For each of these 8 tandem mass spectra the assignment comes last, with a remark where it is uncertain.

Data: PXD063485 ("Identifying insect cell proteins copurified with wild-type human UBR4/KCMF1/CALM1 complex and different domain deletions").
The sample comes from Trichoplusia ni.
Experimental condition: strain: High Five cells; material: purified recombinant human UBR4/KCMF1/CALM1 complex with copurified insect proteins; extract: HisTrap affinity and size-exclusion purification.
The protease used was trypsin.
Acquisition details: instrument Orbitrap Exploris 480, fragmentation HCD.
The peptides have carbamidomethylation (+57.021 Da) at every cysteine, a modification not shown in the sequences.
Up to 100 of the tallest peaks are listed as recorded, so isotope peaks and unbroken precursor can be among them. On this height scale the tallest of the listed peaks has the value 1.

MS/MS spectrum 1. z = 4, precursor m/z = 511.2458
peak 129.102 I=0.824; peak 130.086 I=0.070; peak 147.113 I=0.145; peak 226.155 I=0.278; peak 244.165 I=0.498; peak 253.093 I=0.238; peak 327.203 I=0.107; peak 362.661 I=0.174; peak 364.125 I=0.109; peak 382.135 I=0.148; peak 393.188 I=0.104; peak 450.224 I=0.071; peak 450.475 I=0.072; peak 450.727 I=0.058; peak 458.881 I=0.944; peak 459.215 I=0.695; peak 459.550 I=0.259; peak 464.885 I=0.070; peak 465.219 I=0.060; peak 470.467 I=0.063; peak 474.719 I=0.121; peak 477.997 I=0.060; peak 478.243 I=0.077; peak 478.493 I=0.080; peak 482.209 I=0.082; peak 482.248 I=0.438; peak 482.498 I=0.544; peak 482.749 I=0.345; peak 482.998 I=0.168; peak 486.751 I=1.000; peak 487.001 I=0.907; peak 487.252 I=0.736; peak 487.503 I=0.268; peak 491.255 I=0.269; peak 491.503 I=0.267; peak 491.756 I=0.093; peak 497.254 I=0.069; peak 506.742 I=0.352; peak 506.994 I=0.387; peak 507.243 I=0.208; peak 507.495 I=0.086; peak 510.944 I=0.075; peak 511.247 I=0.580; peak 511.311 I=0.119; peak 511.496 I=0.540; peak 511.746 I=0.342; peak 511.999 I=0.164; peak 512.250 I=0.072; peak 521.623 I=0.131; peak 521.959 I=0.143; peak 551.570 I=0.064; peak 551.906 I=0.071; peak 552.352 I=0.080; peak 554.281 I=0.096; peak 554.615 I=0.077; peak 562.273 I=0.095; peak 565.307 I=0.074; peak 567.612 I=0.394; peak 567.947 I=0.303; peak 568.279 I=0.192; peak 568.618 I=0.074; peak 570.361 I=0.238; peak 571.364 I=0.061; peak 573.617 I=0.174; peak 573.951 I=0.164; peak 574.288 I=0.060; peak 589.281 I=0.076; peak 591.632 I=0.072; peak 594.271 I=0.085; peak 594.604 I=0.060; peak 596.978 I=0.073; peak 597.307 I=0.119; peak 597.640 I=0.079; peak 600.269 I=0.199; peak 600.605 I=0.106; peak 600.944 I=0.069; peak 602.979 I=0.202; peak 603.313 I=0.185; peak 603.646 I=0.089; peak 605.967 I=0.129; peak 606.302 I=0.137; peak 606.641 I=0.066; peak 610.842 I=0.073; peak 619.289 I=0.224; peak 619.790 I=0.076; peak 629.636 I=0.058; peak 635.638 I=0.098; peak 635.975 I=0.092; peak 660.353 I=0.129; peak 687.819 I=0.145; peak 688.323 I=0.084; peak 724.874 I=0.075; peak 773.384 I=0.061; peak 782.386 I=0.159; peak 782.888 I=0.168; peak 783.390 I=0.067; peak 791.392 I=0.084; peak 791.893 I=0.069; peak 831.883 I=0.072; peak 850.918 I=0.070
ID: HDEWRPAERQS[+79.9663]PTKPK
P(correct): 95%
Protein: Titin isoform X1 (LOC113495447, A0A7E5VNR1)
Organism: Trichoplusia ni
Interpreted peaks:
129.102  y1-H2O
130.086  y1-NH3
147.113  y1
226.155  y2-H2O
244.165  y2
253.093  b2
327.203  int PTK
362.661  b5 2+
364.125  b3-H2O
382.135  b3
393.188  b9 3+
486.751  parent-H3PO4 4+
487.001  parent-H3PO4 4+ iso1
487.252  parent-H3PO4 4+ iso2
487.503  parent-H3PO4 4+ iso3
506.742  parent-H2O 4+
506.994  parent-NH3 4+
507.243  parent-NH3 4+ iso1
507.495  parent-NH3 4+ iso2
511.247  parent 4+
511.496  parent 4+ iso1
511.746  parent 4+ iso2
511.999  parent 4+ iso3
552.352  y5-H2O
554.281  y13 3+
554.615  y13 3+ iso1
570.361  y5
571.364  y5 iso1
589.281  b9 2+
600.269  b14 3+
600.605  b14 3+ iso1
600.944  b14 3+ iso2
610.842  y11-H3PO4 2+
635.638  y15 3+
635.975  y15 3+ iso1
687.819  b11-H3PO4 2+
688.323  b11-H3PO4 2+ iso1
850.918  b14-H3PO4 2+

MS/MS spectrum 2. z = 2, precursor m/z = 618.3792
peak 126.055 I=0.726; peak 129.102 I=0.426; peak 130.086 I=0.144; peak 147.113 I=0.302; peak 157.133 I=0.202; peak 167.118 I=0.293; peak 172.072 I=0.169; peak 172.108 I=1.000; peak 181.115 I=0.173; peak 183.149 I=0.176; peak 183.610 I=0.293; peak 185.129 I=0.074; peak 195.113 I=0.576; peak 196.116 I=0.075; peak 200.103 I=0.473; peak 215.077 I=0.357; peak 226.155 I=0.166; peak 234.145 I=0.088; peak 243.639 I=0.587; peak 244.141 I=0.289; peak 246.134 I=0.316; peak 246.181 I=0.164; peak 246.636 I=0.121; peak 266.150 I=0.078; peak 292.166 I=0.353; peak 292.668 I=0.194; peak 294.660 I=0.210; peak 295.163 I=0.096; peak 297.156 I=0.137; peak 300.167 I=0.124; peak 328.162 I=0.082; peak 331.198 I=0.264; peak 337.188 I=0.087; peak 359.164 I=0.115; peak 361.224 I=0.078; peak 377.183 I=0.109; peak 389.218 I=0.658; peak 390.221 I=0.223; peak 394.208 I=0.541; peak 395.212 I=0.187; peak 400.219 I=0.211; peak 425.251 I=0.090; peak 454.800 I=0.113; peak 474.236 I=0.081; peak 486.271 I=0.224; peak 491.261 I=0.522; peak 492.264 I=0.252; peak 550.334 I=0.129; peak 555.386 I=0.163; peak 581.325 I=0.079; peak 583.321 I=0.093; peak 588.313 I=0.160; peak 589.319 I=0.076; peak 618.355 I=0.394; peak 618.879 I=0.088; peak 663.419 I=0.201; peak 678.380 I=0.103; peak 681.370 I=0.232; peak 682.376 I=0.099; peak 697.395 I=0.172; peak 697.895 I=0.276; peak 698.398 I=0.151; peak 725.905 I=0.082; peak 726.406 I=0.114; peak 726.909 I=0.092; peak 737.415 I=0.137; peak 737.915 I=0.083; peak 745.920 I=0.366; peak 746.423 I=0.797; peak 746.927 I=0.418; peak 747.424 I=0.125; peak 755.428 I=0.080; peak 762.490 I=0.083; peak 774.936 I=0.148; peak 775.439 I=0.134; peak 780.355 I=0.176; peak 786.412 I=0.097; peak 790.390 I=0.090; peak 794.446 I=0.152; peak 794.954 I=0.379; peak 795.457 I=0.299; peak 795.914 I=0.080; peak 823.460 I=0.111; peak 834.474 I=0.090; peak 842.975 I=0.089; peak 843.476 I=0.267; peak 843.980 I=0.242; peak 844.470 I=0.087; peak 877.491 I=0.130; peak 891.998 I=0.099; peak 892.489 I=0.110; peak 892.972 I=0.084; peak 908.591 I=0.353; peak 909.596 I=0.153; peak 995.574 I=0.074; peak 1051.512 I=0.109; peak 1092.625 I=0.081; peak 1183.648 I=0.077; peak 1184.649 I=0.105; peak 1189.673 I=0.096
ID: [+43.0058]-GNLPKQPVIVK
P(correct): 30%
Interpreted peaks:
129.102  y1-H2O
130.086  y1-NH3
147.113  y1
215.077  b2
246.181  y2
300.167  a3
328.162  b3
454.800  y8 2+
555.386  y5
681.370  b6
682.376  b6 iso1
877.491  b8
908.591  y8
909.596  y8 iso1

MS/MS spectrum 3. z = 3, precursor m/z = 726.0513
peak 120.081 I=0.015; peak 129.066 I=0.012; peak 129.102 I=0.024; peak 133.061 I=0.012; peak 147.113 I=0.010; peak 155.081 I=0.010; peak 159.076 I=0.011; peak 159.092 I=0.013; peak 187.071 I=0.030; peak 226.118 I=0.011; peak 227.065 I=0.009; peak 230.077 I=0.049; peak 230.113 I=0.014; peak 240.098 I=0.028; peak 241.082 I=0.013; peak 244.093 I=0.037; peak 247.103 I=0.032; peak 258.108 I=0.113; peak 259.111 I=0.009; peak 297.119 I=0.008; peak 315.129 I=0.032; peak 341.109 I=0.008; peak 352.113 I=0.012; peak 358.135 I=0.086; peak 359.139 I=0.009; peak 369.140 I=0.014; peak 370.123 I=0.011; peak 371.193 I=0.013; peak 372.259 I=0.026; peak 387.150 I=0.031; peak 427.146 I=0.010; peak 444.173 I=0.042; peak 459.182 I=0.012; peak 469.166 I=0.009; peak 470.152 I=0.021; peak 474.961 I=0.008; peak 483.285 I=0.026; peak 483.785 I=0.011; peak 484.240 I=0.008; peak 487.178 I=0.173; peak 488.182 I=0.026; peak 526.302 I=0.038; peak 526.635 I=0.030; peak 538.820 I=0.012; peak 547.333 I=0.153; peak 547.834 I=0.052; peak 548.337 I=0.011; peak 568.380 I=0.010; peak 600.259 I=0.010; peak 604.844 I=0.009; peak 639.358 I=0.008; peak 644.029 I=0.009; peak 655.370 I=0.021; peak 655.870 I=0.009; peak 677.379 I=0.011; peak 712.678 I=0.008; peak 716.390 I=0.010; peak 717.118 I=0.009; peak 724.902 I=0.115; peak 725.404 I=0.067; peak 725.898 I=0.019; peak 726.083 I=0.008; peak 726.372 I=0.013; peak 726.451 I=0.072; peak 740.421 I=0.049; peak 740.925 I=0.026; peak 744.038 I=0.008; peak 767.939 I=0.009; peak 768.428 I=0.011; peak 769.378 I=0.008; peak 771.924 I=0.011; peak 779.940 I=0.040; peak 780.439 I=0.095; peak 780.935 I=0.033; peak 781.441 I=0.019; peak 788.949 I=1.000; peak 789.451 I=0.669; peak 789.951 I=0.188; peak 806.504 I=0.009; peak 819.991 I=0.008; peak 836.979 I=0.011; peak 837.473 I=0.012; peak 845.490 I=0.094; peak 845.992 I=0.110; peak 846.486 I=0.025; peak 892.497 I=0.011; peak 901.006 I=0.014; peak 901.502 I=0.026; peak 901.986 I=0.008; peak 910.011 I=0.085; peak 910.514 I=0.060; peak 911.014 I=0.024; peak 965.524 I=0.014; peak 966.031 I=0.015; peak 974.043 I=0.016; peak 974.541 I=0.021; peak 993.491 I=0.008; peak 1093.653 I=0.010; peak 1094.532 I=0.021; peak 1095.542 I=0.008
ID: [+43.0058]-GEQEIPGLTDGNVPRRLGPK
P(correct): 35%
Interpreted peaks:
129.102  y1-H2O
147.113  y1
155.081  int PG
230.077  b2
230.113  int EQ-CO
240.098  int EQ-H2O
258.108  int EQ
259.111  int EQ iso1
341.109  b3-NH3
358.135  b3
359.139  b3 iso1
369.140  int EQE-H2O
371.193  int QEI
387.150  int EQE
459.182  a4
469.166  b4-H2O
470.152  b4-NH3
484.240  int PGLTD
487.178  b4
488.182  b4 iso1
538.820  y10-NH3 2+
547.333  y10 2+
547.834  y10 2+ iso1
548.337  y10 2+ iso2
600.259  b5
604.844  y11 2+
655.370  y12 2+
655.870  y12 2+ iso1
740.421  y14 2+
740.925  y14 2+ iso1
779.940  y15-H2O 2+
780.439  y15-NH3 2+
780.935  y15-NH3 2+ iso1
781.441  y15-NH3 2+ iso2
788.949  y15 2+
789.451  y15 2+ iso1
789.951  y15 2+ iso2
806.504  y7-NH3
836.979  y16-NH3 2+
837.473  y16-NH3 2+ iso1
845.490  y16 2+
845.992  y16 2+ iso1
846.486  y16 2+ iso2
901.006  y17-H2O 2+
901.502  y17-NH3 2+
910.011  y17 2+
910.514  y17 2+ iso1
911.014  y17 2+ iso2
965.524  y18-NH3 2+
966.031  y18-NH3 2+ iso1
974.043  y18 2+
974.541  y18 2+ iso1
1093.653  y10

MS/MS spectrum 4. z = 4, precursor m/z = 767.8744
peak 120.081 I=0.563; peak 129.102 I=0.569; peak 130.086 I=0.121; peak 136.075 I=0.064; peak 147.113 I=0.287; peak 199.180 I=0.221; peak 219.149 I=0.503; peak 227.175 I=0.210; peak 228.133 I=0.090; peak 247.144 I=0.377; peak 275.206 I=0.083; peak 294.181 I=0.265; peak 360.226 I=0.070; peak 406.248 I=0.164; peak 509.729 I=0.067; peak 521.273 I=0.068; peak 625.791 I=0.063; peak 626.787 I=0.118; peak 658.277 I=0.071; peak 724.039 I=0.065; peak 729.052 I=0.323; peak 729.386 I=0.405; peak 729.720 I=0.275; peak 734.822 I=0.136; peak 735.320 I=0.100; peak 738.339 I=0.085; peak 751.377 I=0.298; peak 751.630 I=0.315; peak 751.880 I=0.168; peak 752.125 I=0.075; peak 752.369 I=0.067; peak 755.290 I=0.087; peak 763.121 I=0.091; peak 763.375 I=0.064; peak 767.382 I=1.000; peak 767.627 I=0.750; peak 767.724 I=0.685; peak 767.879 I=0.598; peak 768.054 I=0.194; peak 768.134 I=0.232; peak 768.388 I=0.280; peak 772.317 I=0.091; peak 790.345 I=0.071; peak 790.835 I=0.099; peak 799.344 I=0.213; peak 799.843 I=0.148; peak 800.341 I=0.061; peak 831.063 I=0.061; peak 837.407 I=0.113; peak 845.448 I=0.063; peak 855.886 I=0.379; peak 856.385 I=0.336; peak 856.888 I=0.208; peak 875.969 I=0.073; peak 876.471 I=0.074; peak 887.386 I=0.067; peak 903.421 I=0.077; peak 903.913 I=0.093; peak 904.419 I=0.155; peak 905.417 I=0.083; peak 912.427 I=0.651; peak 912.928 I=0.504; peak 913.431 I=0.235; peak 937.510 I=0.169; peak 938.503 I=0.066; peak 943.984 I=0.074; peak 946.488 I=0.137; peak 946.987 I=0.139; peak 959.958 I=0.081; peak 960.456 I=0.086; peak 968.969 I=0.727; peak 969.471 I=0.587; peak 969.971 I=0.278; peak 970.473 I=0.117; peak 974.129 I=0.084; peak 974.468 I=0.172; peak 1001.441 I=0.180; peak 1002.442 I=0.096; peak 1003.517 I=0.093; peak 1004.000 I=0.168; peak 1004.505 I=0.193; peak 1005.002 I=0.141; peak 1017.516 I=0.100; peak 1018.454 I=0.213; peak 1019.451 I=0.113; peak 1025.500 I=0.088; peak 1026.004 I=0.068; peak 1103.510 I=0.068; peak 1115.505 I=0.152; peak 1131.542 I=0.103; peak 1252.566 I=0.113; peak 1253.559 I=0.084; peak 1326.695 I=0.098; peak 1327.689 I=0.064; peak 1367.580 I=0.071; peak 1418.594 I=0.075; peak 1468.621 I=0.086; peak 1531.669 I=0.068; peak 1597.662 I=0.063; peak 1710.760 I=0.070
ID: FVINSDNNNIIILETDHNSYTEDMKK picked at isotope +1
P(correct): 99%
Protein: Splicing factor 3B subunit 3 (LOC113496785, A0A7E5VUV2)
Location: 780-805
Organism: Trichoplusia ni
Interpreted peaks:
120.081  imm F
129.102  y1-H2O
130.086  y1-NH3
136.075  imm Y
147.113  y1
199.180  int II-CO
219.149  a2
227.175  int II
228.133  int IN
247.144  b2
275.206  y2
360.226  b3
406.248  y3
521.273  y4
626.787  y10 2+
734.822  y12 2+
735.320  y12 2+ iso1
751.377  y6
763.121  parent-H2O 4+
763.375  parent-NH3 4+
790.345  y13-H2O 2+
790.835  y13-NH3 2+
799.344  y13 2+
799.843  y13 2+ iso1
800.341  y13 2+ iso2
855.886  y14 2+
856.385  y14 2+ iso1
856.888  y14 2+ iso2
887.386  b8-NH3
903.421  y23 3+
904.419  b8
905.417  b8 iso1
912.427  y15 2+
912.928  y15 2+ iso1
913.431  y15 2+ iso2
959.958  y16-H2O 2+
960.456  y16-H2O 2+ iso1
968.969  y16 2+
969.471  y16 2+ iso1
969.971  y16 2+ iso2
970.473  y16 2+ iso3
974.129  y25 3+
974.468  b25 3+
1001.441  y8
1002.442  y8 iso1
1018.454  b9
1019.451  b9 iso1
1025.500  y17 2+
1026.004  y17 2+ iso1
1115.505  y9
1131.542  b10
1252.566  y10
1253.559  y10 iso1
1367.580  y11
1468.621  y12
1597.662  y13
1710.760  y14

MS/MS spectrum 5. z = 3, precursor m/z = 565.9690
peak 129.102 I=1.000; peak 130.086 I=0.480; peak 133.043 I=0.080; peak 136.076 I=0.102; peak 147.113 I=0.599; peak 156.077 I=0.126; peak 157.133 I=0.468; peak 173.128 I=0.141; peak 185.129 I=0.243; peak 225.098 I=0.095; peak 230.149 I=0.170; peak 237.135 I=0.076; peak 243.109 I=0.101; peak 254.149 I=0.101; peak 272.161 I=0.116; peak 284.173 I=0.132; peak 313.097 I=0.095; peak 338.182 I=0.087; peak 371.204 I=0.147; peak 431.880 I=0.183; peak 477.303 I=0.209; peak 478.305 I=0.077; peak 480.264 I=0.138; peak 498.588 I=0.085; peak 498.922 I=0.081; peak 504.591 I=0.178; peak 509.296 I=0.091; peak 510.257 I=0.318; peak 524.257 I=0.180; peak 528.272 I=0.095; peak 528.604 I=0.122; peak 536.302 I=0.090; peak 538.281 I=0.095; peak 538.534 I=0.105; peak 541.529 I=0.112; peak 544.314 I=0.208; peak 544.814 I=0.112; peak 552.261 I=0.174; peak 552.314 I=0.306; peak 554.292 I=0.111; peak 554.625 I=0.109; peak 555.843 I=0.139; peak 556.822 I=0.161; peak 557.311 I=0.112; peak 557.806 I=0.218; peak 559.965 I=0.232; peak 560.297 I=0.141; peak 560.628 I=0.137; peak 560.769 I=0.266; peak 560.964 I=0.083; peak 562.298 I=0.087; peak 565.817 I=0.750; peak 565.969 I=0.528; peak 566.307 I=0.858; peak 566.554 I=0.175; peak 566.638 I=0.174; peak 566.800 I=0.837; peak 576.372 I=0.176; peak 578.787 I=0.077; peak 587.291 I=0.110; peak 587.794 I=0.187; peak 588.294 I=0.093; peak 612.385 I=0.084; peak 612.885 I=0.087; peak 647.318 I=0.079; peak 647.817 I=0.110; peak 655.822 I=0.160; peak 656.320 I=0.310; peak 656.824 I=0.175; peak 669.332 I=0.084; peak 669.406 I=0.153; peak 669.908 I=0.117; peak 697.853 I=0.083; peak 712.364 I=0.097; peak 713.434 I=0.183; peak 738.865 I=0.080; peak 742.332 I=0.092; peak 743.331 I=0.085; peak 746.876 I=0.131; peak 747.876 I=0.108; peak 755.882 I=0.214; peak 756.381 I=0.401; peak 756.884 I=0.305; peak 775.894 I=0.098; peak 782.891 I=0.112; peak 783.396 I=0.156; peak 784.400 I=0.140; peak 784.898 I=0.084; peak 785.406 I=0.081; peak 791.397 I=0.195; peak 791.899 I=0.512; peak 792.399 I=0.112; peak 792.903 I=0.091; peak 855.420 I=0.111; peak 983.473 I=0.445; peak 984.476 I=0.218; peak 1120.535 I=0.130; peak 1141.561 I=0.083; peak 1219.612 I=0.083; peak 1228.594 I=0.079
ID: CN[-17.0265]TNIRLQHVTTKK
P(correct): 70%
Interpreted peaks:
129.102  y1-H2O
130.086  y1-NH3
133.043  a1
147.113  y1
230.149  y4-H2O 2+
338.182  int HVT
477.303  y4
478.305  y4 iso1
552.261  b9-NH3 2+
555.843  y9 2+
559.965  parent-H2O 3+
560.297  parent-H2O 3+ iso1
560.628  parent-H2O 3+ iso2
560.769  b9 2+
560.964  parent-H2O 3+ iso3
565.969  parent 3+
566.307  parent 3+ iso1
566.638  parent 3+ iso2
576.372  y5
612.385  y10 2+
612.885  y10 2+ iso1
669.406  y11 2+
669.908  y11 2+ iso1
713.434  y6
742.332  b6
743.331  b6 iso1
855.420  b7
983.473  b8
984.476  b8 iso1
1120.535  b9
1219.612  b10

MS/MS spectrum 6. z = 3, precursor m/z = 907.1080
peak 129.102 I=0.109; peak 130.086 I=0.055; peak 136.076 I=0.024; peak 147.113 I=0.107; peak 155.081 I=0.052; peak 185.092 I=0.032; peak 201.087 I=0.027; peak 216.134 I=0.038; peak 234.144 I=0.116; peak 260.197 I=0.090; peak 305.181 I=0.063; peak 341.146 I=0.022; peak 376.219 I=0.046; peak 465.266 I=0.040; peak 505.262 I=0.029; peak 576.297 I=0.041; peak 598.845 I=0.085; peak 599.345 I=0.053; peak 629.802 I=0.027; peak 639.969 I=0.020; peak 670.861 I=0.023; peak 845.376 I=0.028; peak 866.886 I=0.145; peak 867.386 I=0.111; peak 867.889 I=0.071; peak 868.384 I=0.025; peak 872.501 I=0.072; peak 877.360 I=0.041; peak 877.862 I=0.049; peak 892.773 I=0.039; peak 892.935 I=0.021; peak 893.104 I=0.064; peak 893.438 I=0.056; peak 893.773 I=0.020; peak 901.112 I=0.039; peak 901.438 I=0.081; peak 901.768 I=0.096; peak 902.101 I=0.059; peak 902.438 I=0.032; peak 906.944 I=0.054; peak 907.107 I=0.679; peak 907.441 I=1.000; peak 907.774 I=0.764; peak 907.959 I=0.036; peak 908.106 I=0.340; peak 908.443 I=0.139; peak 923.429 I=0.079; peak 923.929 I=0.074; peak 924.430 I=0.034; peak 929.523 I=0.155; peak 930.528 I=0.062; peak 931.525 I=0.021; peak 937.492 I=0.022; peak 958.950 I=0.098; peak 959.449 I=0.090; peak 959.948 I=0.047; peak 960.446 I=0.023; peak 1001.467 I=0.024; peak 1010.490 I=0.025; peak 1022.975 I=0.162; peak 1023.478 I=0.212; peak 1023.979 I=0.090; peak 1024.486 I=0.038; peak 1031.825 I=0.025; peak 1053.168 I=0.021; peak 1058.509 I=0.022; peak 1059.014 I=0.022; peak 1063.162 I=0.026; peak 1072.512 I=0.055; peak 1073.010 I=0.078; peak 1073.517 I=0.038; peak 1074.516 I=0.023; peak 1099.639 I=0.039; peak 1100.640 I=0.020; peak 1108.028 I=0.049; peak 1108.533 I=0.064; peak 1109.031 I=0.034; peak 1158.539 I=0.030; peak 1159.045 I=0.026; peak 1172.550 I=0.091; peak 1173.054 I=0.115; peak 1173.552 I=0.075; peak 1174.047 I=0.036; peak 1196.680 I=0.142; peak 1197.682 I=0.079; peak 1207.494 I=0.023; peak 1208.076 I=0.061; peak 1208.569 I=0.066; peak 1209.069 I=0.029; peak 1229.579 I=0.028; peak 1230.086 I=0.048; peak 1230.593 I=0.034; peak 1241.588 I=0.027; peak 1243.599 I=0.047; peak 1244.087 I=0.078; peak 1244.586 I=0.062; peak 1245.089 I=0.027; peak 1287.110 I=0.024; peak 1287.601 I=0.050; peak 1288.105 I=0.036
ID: no reliable match

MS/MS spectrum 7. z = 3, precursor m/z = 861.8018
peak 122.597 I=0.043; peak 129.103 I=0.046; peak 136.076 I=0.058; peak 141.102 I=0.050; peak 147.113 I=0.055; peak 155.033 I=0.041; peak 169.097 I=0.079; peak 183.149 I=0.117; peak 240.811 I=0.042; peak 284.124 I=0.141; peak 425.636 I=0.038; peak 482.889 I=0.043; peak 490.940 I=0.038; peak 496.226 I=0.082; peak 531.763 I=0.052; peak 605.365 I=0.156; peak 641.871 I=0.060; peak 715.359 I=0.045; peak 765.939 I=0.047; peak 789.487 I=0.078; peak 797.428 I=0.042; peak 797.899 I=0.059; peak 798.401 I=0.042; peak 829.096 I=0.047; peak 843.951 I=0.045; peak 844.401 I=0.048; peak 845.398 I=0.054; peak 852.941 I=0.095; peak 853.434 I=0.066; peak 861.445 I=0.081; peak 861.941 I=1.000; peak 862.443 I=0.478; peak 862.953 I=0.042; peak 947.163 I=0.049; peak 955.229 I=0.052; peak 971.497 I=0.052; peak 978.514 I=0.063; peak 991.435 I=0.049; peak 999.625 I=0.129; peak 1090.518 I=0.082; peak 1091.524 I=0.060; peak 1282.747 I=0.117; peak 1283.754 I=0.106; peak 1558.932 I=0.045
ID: AQSCRLQM[+15.9949]VPIPADPLALPFTLK picked at isotope +1
P(correct): 90%
Protein: GATOR complex protein DEPDC5 isoform X1 (LOC113504386, A0A7E5WNV1)
Location: 1289-1311
Organism: Trichoplusia ni
Interpreted peaks:
129.103  y1-H2O
147.113  y1
284.124  int PAD
496.226  b8 2+
605.365  y5
641.871  y12 2+
789.487  y7
844.401  b7
845.398  b7 iso1
991.435  b8
999.625  y9
1090.518  b9
1091.524  b9 iso1
1282.747  y12
1283.754  y12 iso1

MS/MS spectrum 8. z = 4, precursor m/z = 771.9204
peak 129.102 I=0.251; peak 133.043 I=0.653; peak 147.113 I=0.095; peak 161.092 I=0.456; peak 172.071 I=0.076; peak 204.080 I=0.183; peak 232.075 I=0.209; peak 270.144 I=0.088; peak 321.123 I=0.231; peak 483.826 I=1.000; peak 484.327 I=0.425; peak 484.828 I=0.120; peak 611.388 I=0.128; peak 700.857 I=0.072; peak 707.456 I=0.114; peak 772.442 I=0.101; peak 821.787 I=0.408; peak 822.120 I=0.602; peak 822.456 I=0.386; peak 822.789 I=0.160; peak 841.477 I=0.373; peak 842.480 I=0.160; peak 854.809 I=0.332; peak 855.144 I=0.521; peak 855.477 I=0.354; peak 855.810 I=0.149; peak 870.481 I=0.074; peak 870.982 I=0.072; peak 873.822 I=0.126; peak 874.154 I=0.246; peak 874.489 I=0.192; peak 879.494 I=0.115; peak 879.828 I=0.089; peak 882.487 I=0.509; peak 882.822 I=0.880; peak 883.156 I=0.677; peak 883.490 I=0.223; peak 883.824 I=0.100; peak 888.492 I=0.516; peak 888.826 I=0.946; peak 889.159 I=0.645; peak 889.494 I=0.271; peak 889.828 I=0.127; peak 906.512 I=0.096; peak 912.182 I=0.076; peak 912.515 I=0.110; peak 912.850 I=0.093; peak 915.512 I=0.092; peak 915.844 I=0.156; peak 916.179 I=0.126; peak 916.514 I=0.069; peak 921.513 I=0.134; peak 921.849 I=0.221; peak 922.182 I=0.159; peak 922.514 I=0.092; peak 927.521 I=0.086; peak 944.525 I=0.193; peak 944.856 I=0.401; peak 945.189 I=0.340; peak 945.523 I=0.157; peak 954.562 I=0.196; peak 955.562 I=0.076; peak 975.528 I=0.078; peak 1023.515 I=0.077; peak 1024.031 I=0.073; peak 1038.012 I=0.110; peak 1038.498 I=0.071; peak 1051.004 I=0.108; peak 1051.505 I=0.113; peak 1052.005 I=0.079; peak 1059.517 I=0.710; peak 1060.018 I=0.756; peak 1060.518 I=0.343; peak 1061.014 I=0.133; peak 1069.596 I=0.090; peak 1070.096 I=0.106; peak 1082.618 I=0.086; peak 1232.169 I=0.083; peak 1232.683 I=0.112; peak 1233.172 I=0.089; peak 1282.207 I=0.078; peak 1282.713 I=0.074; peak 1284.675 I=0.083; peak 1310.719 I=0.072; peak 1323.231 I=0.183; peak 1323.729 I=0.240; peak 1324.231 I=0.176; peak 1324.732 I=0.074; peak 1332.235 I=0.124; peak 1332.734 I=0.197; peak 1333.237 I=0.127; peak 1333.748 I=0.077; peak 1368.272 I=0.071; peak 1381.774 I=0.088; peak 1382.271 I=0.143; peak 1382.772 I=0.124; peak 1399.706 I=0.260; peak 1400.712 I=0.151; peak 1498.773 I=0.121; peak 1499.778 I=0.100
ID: LRELVTELQSDDVKLELRPLDVTVCAA picked at isotope +2
P(correct): 99%
Protein: Uncharacterized protein LOC113508750 (LOC113508750, A0A7E5X346)
Location: 183-209
Organism: Trichoplusia ni
Interpreted peaks:
133.043  imm C(cam)
161.092  y2
321.123  y3
611.388  b5
821.787  b21 3+
822.120  b21 3+ iso1
822.456  b21 3+ iso2
822.789  b21 3+ iso3
841.477  b7
842.480  b7 iso1
854.809  b22 3+
855.144  b22 3+ iso1
855.477  b22 3+ iso2
855.810  b22 3+ iso3
870.481  b15 2+
870.982  b15 2+ iso1
888.492  b23 3+
888.826  b23 3+ iso1
889.159  b23 3+ iso2
889.494  b23 3+ iso3
921.513  b24 3+
921.849  b24 3+ iso1
922.182  b24 3+ iso2
922.514  b24 3+ iso3
954.562  b8
955.562  b8 iso1
1069.596  b18 2+
1070.096  b18 2+ iso1
1082.618  b9
1232.169  b21 2+
1284.675  b11
1323.231  b23-H2O 2+
1323.729  b23-H2O 2+ iso1
1324.231  b23-H2O 2+ iso2
1324.732  b23-H2O 2+ iso3
1332.235  b23 2+
1332.734  b23 2+ iso1
1333.237  b23 2+ iso2
1333.748  b23 2+ iso3
1381.774  b24 2+
1382.271  b24 2+ iso1
1382.772  b24 2+ iso2
1399.706  b12
1400.712  b12 iso1
1498.773  b13
1499.778  b13 iso1